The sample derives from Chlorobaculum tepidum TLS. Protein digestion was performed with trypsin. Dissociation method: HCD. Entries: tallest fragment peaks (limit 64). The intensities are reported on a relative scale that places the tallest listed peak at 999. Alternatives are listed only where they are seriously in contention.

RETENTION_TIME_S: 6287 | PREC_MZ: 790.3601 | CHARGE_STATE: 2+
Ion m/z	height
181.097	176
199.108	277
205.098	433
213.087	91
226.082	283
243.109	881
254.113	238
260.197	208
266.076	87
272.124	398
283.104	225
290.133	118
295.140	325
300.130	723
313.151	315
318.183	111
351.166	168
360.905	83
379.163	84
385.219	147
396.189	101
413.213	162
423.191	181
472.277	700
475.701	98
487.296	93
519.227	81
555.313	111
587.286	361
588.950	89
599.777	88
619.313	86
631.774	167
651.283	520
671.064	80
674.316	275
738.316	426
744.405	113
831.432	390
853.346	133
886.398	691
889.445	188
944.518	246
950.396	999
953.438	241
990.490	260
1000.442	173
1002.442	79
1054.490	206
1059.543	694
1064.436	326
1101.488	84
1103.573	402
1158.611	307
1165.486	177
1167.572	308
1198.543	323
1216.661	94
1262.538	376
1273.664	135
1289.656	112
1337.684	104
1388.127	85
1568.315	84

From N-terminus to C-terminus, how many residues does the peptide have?
Its length is 14 residues.

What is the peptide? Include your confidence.
GFLPTNPDSPMM(+15.99)EK
Chance of being right: 0.95
Other possibilities: n/a

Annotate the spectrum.
423.191 (y3) | 651.283 (y5) | 738.316 (y6) | 853.346 (y7) | 950.396 (y8) | 475.701 (y8^2) | 1064.436 (y9) | 1165.486 (y10) | 1262.538 (y11) | 631.774 (y11^2) | 205.098 (b2) | 318.183 (b3) | 587.286 (y5-CH4SO) | 674.316 (y6-CH4SO) | 886.398 (y8-CH4SO) | 1000.442 (y9-CH4SO) | 1101.488 (y10-CH4SO) | 1198.543 (y11-CH4SO) | 599.777 (y11-CH4SO^2) | 295.140 (int. PTN-H2O) | 313.151 (int. PTN)
Probably co-isolated: NQGIITGNYM(+15.99)PDLK (2+, m/z 790.39): 243.109 (b2) | 260.197 (y2) | 300.130 (b3) | 413.213 (b4) | 472.277 (y4) | 619.313 (y5) | 953.438 (y8) | 1054.490 (y9) | 1167.572 (y10) | 1337.684 (y12)